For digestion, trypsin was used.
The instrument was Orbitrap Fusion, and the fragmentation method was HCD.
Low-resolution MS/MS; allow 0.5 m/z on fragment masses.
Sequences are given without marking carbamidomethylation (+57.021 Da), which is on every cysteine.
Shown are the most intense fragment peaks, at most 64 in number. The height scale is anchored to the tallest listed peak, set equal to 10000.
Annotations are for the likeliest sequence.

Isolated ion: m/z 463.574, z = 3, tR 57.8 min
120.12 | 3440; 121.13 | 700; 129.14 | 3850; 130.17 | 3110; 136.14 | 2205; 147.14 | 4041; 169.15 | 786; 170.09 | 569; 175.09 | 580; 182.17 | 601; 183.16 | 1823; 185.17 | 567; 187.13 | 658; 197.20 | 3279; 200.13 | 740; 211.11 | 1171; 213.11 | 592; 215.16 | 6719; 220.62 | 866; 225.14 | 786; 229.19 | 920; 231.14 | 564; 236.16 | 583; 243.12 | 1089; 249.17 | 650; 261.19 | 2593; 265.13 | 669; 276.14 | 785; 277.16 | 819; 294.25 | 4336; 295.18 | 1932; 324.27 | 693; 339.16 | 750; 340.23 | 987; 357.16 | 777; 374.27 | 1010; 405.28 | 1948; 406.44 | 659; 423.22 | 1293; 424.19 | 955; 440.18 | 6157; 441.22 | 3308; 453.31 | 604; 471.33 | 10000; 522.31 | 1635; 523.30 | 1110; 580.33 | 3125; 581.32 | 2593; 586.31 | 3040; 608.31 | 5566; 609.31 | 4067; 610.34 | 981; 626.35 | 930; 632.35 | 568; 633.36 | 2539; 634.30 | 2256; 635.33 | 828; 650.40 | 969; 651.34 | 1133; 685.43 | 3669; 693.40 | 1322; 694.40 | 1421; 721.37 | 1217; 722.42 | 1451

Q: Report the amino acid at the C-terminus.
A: The residue is lysine (K).

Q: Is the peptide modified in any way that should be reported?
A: Nope.

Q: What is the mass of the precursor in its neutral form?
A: Applying (m/z − 1.00728) × 3 yields 1387.700 Da.

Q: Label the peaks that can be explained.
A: 147.14 (y1 +K) | 294.25 (y2 +F) | 423.22 (y3 +E) | 522.31 (y4 +V) | 650.40 (y5 +Q) | 187.13 (b2 +EG) | 626.35 (b6) | 129.14 (y1-18) | 276.14 (y2-18) | 277.16 (y2-17) | 405.28 (y3-18) | 632.35 (y5-18) | 633.36 (y5-17) | 169.15 (b2-18) | 440.18 (b4-18) | 721.37 (b7-18) | 120.12 (imm(F)) | 406.44 (y3-18 M+1)

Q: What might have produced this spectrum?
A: EGDRPAIQVEFK
Reliability: 0.99

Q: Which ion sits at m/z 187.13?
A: The annotation at m/z 187.13 is b2, which stands for the first 2 residues (EG), charge 1+.